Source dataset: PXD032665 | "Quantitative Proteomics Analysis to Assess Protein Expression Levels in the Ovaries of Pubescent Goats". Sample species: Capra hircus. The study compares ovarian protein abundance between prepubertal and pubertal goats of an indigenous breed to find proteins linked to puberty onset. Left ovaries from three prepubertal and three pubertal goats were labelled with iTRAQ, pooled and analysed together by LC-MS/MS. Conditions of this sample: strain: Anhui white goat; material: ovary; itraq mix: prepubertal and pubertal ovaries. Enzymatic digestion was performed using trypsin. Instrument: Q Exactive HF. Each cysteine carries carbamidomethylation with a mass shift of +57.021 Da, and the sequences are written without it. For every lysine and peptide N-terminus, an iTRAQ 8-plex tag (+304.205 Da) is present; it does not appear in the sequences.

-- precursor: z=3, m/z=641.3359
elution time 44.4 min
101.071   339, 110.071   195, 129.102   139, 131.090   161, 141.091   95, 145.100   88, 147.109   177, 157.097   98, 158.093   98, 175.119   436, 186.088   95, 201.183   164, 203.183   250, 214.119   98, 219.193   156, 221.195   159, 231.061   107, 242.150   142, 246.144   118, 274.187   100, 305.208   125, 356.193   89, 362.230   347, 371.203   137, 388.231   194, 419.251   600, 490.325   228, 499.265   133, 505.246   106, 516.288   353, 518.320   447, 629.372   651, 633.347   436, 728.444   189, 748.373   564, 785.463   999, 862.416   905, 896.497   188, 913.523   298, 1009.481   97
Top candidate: GGVN[+0.9840]DNFQGVLQNVR (99%)
Modifications: deamidation on N4 | Molecular formula: C75[13C]7H132N25[15N]O27 | Theoretical neutral mass: 1920.9960 Da | Precursor mass error: -5.3 ppm | Explained intensity: 83% | Bonds covered: 14 of 14 | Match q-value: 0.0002 | Protein match: Thrombospondin-1 (THBS1, A0A452F1G2) | Location: 249-263 | Taxon: Capra hircus | Neutral mass: 1920.986 Da
Fragment annotation: {"immonium Q": 101.071, "int. GV-CO": 129.102, "int. GV": 157.097, "y1-NH3": 158.093, "y1": 175.119, "int. QG": 186.088, "int. NV": 214.119, "int. N[+0.9840]D": 231.061, "int. LQ": 242.150, "y2": 274.187, "int. LQN": 356.193, "b1": 362.230, "y3-NH3": 371.203, "y3": 388.231, "b2": 419.251, "a3": 490.325, "y4-NH3": 499.265, "y4": 516.288, "b3": 518.320, "y5": 629.372, "b4": 633.347, "y6": 728.444, "b5": 748.373, "y7": 785.463, "b6": 862.416, "y8-NH3": 896.497, "y8": 913.523, "b7": 1009.481}